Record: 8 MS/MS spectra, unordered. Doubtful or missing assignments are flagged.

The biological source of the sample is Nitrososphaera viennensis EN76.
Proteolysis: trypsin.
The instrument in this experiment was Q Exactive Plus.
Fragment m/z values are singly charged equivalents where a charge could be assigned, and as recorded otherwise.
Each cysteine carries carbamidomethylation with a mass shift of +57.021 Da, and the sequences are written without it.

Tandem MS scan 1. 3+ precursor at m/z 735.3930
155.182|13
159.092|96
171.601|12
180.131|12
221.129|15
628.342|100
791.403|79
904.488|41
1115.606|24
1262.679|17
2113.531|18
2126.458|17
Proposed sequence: TFFNHILQLWIYPELNR
How sure: tentative, 60%
Alternatives: none of these [tentative, 40%]
Assignments:
y5	628.342
W immonium	159.092
y6	791.403
y7	904.488
a2	221.129

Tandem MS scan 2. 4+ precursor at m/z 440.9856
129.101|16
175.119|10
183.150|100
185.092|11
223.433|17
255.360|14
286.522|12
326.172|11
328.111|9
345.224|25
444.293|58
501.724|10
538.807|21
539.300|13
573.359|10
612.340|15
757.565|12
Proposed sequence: PIDPDFPRNHQVIGR
How sure: fairly confident, 90%
Molecular formula: C78H121N25O22 | Calculated mass: 1759.9118 Da | Bonds covered: 6 of 14
Assignments:
a2	183.150
y4	444.293
y3	345.224
y9(2+)	538.807
y10(2+)	612.340
b3	326.172
y1	175.119
internal DPD	328.111

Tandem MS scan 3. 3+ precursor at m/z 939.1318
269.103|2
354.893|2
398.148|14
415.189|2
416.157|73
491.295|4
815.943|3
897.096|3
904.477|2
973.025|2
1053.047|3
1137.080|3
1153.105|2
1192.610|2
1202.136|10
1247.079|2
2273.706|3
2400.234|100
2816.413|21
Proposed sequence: DYHPQACSIIPGVFEPIERDTSRK
How sure: tentative, 60%
Alternatives: none of these [tentative, 40%]
Assignments:
y21	2400.234
b3	416.157
b3-H2O	398.148
y4	491.295
y14(2+)	815.943

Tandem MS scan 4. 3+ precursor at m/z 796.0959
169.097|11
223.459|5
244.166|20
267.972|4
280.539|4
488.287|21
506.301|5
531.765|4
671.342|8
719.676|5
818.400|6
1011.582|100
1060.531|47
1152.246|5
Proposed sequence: NKADLEFLEIAMPALELPFPK
How sure: fairly confident, 90%
Molecular formula: C112H176N24O31S | Calculated mass: 2385.2654 Da | Bonds covered: 6 of 20
Assignments:
y9	1011.582
b9	1060.531
y4	488.287
y2	244.166
internal PA	169.097
b6	671.342
b7	818.400
y9(2+)	506.301

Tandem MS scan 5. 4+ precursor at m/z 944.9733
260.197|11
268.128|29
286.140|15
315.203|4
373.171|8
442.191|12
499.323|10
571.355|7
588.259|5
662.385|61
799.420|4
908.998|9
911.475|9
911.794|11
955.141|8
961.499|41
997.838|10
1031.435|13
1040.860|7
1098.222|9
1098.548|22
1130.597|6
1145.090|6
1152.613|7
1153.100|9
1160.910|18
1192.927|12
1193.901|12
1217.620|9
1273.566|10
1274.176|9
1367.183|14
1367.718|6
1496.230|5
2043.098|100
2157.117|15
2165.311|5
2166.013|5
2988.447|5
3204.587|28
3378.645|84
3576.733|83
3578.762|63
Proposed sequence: ISPTSSSQQEGELEFNPEKVVMRLEPSDYPAALK
How sure: fairly confident, 90%
Molecular formula: C165H262N42O57S | Calculated mass: 3775.8615 Da | Bonds covered: 12 of 33
Assignments:
y18	2043.098
y30	3378.645
y32	3576.733
y6	662.385
y9	961.499
internal SPT-H2O	268.128
y28	3204.587
internal SPT	286.140
y19	2157.117
y32(3+)	1192.927
y2	260.197
y5	499.323
y24(3+)	911.475
y16(2+)	908.998
internal SPTS	373.171
y20(2+)	1152.613
internal PTSSSQ	588.259

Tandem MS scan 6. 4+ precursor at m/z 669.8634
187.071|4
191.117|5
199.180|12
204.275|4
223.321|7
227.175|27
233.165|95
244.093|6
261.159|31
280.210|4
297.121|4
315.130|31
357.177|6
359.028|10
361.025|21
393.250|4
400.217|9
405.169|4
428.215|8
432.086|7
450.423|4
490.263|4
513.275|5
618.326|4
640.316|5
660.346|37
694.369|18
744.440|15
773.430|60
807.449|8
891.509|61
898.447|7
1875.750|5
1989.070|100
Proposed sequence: IFADAGIPCRVTGINSIFLTHFVK
How sure: tentative, 60%
Alternatives: none of these [tentative, 40%]
Assignments:
y17	1989.070
a2	233.165
y7	891.509
b2	261.159
internal ADAG	315.130
y6	744.440
internal DAGI	357.177
internal DAG	244.093
internal AD	187.071
y3	393.250

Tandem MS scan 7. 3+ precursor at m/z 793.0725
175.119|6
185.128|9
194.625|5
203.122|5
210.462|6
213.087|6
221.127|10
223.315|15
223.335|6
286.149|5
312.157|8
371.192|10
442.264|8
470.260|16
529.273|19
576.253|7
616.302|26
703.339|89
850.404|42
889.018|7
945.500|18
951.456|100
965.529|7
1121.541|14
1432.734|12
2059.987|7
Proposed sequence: ALADVISGFAPDVAVTFSSPEGAR
How sure: fairly confident, 90%
Molecular formula: C106H165N27O35 | Calculated mass: 2376.1961 Da | Bonds covered: 11 of 23
Assignments:
y9	951.456
y7	703.339
y8	850.404
y6	616.302
y5	529.273
b10	945.500
b5	470.260
y11	1121.541
b4	371.192
b2	185.128
internal PDV	312.157
a5	442.264
y1	175.119
internal PD	213.087
y3-NH3	286.149

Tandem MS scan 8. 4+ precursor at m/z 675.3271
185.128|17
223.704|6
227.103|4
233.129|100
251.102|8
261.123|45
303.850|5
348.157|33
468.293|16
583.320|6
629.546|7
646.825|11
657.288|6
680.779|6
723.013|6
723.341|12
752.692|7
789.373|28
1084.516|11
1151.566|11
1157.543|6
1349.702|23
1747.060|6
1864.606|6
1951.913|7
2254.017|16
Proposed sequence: LAPYSPESYLHNRTGEDNADAHLK
How sure: fairly confident, 90%
Molecular formula: C117H176N34O40 | Calculated mass: 2697.2783 Da | Bonds covered: 5 of 23
Assignments:
internal PYS	348.157
y14(2+)	789.373
b2	185.128
y4	468.293
y19(3+)+i	723.341
y5	583.320
y19(3+)	723.013